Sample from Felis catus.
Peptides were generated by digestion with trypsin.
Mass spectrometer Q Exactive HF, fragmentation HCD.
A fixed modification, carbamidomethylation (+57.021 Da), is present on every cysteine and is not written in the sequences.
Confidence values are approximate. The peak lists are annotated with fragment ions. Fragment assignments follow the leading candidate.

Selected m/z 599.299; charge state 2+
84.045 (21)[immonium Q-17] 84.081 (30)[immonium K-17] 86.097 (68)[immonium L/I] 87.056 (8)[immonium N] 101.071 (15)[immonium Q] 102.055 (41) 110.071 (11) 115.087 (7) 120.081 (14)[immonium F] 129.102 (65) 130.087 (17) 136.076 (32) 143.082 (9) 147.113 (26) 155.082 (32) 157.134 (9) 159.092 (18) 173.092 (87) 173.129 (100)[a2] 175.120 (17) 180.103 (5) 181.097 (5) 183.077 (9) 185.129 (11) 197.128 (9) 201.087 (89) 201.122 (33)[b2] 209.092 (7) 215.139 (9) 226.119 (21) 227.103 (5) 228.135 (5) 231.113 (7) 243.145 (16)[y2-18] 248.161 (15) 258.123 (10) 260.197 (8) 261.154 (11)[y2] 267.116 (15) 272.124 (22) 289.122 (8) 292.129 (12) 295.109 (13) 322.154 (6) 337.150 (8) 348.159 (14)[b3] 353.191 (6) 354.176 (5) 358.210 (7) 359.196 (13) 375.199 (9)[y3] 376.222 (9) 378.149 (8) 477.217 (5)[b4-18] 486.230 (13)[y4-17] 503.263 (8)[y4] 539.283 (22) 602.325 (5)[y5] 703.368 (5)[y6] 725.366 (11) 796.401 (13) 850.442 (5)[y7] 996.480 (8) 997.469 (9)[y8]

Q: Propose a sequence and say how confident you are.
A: SIM(ox)FTVQNKN 99%
Probably co-isolated: AEAEAWYQTK (2+, m/z 598.78): y1 (147.113); b2 (201.087); y2 (248.161); b3 (272.124); y3 (376.222); y4 (539.283); y5 (725.366); y6 (796.401); y8 (996.480)